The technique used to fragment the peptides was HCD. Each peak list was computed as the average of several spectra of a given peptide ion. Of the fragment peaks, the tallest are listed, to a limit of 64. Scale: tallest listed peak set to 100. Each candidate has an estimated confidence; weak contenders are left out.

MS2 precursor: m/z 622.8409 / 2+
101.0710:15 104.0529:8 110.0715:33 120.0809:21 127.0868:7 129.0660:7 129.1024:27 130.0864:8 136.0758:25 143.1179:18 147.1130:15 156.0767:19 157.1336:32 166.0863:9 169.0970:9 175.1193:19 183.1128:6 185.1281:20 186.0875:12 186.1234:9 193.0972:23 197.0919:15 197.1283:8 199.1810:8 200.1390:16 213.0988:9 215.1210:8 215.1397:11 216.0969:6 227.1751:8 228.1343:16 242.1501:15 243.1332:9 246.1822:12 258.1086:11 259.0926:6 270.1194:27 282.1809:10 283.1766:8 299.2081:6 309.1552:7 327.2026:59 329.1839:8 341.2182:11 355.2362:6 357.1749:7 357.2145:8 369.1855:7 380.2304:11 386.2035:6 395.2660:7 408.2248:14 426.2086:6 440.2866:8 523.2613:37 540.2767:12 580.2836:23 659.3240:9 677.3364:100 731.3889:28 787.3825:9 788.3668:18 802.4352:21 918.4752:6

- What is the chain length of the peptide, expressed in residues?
  Number of residues: 13.

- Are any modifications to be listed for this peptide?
  None.

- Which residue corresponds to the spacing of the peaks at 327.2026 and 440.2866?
  Peak-to-peak difference 113.0840; matches leucine or isoleucine (L/I), residue mass 113.0841.

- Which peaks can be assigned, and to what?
    156.0767 y1 +H
  213.0988 y2 +G
  270.1194 y3 +G
  369.1855 y4 +V
  426.2086 y5 +G
  523.2613 y6 +P
  580.2836 y7 +G
  677.3364 y8 +P
  918.4752 y10 +LQ
  327.2026 b3 +VNI
  440.2866 b4 +L
  788.3668 y9-NH3
  197.0919 b2-NH3
  186.1234 a2
  299.2081 a3
  199.1810 int. IL-CO
  200.1390 int. NI-CO
  227.1751 int. IL
  228.1343 int. NI
  242.1501 int. LQ
  309.1552 int. PGPG
  341.2182 int. NIL
  355.2362 int. ILQ
  408.2248 int. PGPGV
  101.0710 Q immonium
  110.0715 H immonium

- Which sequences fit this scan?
  1. VNILQPGPGVGGH (0.99)

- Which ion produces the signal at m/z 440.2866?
  The peak at m/z 440.2866 is assigned to b4, which represents the first 4 residues (VNIL), charge 1+.

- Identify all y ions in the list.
  y1, y2, y3, y4, y5, y6, y7, y8 and y10.

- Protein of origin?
  UDP-N-acetyl-D-mannosamine dehydrogenase (wecC, P27829), residues 253 to 265.

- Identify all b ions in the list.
  b3 and b4.